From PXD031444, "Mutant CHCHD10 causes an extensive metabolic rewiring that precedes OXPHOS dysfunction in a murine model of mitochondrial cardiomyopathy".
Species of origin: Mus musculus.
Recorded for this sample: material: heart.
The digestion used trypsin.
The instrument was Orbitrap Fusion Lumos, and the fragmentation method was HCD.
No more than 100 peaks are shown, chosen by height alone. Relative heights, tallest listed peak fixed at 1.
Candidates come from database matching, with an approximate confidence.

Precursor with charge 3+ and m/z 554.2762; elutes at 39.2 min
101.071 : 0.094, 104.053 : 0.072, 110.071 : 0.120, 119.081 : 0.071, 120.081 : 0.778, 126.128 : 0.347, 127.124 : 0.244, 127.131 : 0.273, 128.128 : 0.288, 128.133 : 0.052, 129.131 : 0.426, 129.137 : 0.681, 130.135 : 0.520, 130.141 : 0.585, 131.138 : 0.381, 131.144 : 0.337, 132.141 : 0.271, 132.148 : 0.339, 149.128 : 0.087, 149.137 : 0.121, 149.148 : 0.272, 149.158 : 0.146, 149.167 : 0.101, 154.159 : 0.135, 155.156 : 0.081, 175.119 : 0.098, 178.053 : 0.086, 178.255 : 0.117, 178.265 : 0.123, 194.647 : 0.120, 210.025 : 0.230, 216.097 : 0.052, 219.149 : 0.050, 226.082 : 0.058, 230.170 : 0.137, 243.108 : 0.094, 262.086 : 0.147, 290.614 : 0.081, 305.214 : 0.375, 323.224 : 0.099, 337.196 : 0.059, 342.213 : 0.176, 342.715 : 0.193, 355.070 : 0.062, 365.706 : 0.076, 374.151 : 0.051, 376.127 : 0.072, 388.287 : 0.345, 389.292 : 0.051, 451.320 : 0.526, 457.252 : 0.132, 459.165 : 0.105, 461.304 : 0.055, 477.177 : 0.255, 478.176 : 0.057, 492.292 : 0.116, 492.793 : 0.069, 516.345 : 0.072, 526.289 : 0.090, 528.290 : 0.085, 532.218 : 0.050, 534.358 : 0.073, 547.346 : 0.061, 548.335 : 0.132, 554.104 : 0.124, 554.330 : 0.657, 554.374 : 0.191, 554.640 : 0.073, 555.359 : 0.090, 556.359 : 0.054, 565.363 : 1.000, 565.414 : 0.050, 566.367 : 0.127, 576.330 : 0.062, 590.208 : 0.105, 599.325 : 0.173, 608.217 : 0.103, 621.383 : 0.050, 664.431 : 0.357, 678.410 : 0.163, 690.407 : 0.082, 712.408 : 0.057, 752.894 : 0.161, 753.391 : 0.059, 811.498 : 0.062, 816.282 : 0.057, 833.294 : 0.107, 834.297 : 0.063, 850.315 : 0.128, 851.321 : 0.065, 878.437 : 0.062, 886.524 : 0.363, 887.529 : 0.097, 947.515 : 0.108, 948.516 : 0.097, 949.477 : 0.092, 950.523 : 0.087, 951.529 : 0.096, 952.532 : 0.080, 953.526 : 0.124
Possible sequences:
- TC[Carbamidomethyl]NTMNQFVNK[TMTpro] (0.99)
Modified residues: carbamidomethylation on C2 and a TMTpro tag on K11
Error: +2.1 ppm
From protein: COP9 signalosome complex subunit 6 (Cops6, O88545)
Observed mass: 1659.807 Da
Order taken from the database: T1-C2, N6-Q7
Peak labels: 101.071 (immonium Q), 104.053 (immonium M), 120.081 (immonium F), 126.128 (reporter ion), 127.124 (reporter ion), 127.131 (reporter ion), 128.128 (reporter ion), 128.133 (reporter ion), 129.131 (reporter ion), 129.137 (reporter ion), 130.135 (reporter ion), 130.141 (reporter ion), 131.138 (reporter ion), 131.144 (reporter ion), 132.141 (reporter ion), 132.148 (reporter ion), 262.086 (b2), 305.214 (intact tag), 374.151 (internal-MNQ), 376.127 (b3), 451.320 (y1), 459.165 (b4-18), 477.177 (b4), 548.335 (y2-17), 565.363 (y2), 566.367 (y2 iso1), 590.208 (b5-18), 608.217 (b5), 664.431 (y3), 811.498 (y4), 833.294 (b7-17), 834.297 (b7-17 iso1), 850.315 (b7), 851.321 (b7 iso1)